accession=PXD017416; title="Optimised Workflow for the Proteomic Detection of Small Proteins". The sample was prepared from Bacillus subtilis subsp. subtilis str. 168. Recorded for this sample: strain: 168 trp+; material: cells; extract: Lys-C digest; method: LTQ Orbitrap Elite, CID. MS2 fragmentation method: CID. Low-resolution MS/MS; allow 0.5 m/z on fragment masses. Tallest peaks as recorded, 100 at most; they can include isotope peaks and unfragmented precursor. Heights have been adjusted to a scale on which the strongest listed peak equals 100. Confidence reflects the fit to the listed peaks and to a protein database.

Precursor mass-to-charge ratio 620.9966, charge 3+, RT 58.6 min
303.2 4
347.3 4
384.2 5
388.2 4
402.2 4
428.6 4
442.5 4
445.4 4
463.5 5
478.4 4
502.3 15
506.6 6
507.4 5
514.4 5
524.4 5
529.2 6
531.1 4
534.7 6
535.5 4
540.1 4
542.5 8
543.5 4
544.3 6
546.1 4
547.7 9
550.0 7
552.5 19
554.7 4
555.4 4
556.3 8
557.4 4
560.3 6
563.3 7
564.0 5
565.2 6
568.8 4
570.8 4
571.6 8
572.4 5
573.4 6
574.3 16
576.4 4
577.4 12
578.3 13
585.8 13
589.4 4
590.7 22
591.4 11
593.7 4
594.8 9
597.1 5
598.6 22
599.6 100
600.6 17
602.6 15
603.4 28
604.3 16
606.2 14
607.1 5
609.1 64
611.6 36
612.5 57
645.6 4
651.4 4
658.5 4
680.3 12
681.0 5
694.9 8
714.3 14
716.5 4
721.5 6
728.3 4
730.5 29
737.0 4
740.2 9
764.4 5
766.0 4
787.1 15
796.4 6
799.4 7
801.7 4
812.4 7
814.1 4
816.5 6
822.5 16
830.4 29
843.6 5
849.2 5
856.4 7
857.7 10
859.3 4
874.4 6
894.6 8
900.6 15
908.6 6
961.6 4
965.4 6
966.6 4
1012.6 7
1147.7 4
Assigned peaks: y4 at 388.2, y5 +N at 502.3, y7 +VL at 714.3, y9 +GE at 900.6, y15^2 at 730.5, y17^2 +SL at 830.4, b4 at 402.2, b6 +AS at 560.3, b9 +RAS at 874.4, b12^2 +SGE at 574.3, b14^2 +VL at 680.3, b17^2 +NGL at 822.5, b18^2 +A at 857.7, y16^2 or b8 at 787.1
Putative IDs:
* [+57.0215]-GSSLASRASSGEVLNGLAK: medium